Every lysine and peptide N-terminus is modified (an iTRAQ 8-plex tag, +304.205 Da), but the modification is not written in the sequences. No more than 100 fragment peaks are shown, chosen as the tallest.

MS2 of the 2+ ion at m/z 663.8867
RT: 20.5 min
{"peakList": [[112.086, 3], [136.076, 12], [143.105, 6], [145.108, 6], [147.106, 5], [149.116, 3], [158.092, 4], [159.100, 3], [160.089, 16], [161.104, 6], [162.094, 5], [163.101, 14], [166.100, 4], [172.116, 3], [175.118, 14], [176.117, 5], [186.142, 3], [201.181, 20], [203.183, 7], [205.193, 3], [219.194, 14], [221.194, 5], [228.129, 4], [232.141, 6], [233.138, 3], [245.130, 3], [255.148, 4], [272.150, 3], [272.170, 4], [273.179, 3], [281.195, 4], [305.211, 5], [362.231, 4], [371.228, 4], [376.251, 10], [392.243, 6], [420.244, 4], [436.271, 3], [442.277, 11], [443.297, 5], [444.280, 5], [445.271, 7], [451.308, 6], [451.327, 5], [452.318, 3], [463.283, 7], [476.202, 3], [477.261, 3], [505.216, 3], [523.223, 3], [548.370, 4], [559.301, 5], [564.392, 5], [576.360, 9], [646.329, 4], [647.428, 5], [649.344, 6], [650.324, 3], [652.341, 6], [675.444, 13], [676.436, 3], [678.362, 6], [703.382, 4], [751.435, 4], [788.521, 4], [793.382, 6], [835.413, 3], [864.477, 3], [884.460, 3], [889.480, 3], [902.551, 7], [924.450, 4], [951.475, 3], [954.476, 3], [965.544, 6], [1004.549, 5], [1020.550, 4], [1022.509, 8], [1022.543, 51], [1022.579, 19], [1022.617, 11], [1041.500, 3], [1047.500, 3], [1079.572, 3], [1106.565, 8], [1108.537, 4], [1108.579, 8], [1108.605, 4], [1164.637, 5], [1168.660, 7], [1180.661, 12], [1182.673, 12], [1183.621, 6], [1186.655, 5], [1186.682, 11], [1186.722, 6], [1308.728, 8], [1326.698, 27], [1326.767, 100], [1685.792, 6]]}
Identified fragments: 175.118 is y1, 652.341 is y5, 864.477 is y7, 965.544 is y8, 362.231 is b1, 463.283 is b2, 576.360 is b3, 675.444 is b4, 788.521 is b5, 902.551 is b6, 158.092 is y1-NH3, 445.271 is b2-H2O, 548.370 is a3, 1326.767 is prec, 112.086 is imm(R-NH3), 136.076 is imm(Y), 305.211 is tag ion
Putative peptide: GTLVINYSR (90%)
Formula: C52[13C]7H99N16[15N]O17
Calculated mass: 1325.7610 Da
Precursor error: -1.6 ppm
Intensity explained: 28%
Bonds covered: 7 of 8
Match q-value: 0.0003
Precursor neutral mass: 1325.759 Da
Stretches of unproven order: Y7-S8

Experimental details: The analysed material came from Thermococcus eurythermalis. Sample conditions: strain: A501; material: cells; medium: Thermococcales rich medium; genome: CP008887-CP008888. Protease used: trypsin. Spectra were acquired on TripleTOF 5600.